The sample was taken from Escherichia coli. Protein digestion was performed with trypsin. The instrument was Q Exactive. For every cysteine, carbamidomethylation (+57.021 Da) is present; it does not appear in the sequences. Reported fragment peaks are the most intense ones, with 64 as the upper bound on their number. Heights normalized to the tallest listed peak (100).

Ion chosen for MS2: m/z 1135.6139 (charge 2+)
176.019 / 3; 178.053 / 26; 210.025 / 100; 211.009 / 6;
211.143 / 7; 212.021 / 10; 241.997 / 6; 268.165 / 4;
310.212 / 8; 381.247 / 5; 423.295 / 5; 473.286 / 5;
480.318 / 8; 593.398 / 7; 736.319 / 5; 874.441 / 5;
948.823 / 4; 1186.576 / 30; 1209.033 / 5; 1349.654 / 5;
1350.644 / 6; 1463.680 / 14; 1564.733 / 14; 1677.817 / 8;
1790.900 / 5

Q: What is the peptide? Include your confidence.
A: GLPLVLLTNYPSQTGQDLANR - very high, 99%

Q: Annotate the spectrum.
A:
b3	268.17
int(PLV)	310.21
b4	381.25
int(LPLV)	423.30
y4	473.29
b5	480.32
b6	593.40
y8	874.44
y11	1186.58
y12	1349.65
y13	1463.68
y14	1564.73
y15	1677.82
y16	1790.90

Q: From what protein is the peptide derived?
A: Ribonucleotide monophosphatase NagD (nagD, P0AF25), residues 35 to 55.

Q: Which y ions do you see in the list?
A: y4, y8, y11, y12, y13, y14, y15 and y16.